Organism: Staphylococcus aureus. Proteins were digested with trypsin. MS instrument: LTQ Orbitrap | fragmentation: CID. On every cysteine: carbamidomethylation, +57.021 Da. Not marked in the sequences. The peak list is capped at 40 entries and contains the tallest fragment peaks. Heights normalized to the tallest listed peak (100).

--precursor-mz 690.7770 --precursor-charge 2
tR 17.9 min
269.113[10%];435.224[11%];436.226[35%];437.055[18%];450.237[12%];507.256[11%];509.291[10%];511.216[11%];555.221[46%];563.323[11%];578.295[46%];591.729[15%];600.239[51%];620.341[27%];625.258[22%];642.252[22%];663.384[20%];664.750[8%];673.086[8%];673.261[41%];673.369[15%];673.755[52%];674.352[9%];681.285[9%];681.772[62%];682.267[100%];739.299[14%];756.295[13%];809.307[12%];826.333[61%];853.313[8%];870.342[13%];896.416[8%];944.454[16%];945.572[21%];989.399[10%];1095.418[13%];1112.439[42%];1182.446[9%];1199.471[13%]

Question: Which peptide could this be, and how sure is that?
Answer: YNNYSNNNQSY [high, 99%]

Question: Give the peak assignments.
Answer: 269.113: y2; 511.216: y4; 555.221: b4; 625.258: y5; 642.252: b5; 681.772: precursor-H2O²⁺; 682.267: precursor-NH3²⁺; 739.299: y6; 756.295: b6; 809.307: y7-NH3; 826.333: y7; 853.313: b7-NH3; 870.342: b7; 989.399: y8; 1095.418: b9-NH3; 1112.439: b9; 1182.446: b10-NH3; 1199.471: b10